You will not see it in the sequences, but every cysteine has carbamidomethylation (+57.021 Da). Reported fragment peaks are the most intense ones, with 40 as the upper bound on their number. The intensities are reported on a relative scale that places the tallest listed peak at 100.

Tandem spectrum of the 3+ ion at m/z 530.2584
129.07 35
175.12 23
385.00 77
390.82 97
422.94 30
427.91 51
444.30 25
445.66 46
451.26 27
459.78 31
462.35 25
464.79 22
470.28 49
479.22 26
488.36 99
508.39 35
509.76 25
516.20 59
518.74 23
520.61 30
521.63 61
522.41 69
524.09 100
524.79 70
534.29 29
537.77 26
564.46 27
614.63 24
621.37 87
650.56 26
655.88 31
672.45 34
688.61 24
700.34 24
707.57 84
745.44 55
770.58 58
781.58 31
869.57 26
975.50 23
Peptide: RDATPFGHGQPYSR
Conf.: 99%
Molecular formula: C69H101N23O21
Precursor error: -0.5 ppm
Bonds covered: 7 of 13
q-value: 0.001
Residues the ladder does not order: R1-T4, P5-F6, P11-S13
Assigned peaks:
- 707.57: y6
- 522.41: y4
- 745.44: b7
- 470.28: b9²⁺
- 129.07: a1
- 422.94: y7²⁺
- 534.29: b10²⁺
- 451.26: y8²⁺
- 564.46: y10-H2O²⁺
- 650.56: y5
- 444.30: b4
- 688.61: b6
- 175.12: y1

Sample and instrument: Sample: Methylorubrum extorquens PA1. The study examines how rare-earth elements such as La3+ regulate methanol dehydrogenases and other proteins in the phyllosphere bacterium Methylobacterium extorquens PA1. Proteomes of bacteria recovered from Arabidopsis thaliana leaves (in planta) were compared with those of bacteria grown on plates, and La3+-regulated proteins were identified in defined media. The sample: strain: PA1; material: bacterial cells. Digestion was done with trypsin. The instrument was Orbitrap Fusion, and the fragmentation method was HCD. Fragment masses are of low resolution, good to about 0.5 m/z.